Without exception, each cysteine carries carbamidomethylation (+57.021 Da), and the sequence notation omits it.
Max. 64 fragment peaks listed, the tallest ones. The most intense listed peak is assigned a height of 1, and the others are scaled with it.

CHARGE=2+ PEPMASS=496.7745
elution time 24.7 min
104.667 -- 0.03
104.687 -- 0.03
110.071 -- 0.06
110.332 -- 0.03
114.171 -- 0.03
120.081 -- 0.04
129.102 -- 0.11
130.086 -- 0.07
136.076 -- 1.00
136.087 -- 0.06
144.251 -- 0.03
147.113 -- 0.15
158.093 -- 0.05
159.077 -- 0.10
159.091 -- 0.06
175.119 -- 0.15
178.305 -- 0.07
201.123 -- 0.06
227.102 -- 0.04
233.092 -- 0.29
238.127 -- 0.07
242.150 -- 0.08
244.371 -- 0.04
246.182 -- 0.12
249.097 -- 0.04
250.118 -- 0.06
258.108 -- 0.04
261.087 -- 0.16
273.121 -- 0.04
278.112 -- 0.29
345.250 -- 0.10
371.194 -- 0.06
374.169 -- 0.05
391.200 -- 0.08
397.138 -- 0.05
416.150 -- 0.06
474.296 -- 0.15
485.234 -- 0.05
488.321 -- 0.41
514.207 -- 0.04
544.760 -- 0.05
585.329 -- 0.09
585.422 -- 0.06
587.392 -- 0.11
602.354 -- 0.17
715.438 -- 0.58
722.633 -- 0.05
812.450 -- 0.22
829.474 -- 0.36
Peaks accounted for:
147.113,y1
246.182,y2
345.250,y3
474.296,y4
602.354,y5
715.438,y6
829.474,y7
278.112,b2
391.200,b3
129.102,y1-H2O
130.086,y1-NH3
585.329,y5-NH3
812.450,y7-NH3
261.087,b2-NH3
374.169,b3-NH3
250.118,a2
242.150,internal LQ
258.108,internal QE
371.194,internal LQE
485.234,internal NLQE
136.076,immonium Y
First choice: YNLQEVVK (high, 99%)
Modified residues: none
Calculated monoisotopic mass: 991.5338 Da
Matched intensity: 65%
Protein: THUMP domain-containing protein 1 (THUMPD1, Q9NXG2)
Residues: 262-269

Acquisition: Sampled organism(s): Homo sapiens. Experimental condition: strain: HEK293T; material: cell lysate immunoprecipitate; genotype: Flag-DCLK1 overexpression; extract: co-immunoprecipitation. Proteolysis was carried out with trypsin. The fragmentation method was HCD, and the measurements were made on Q Exactive Plus.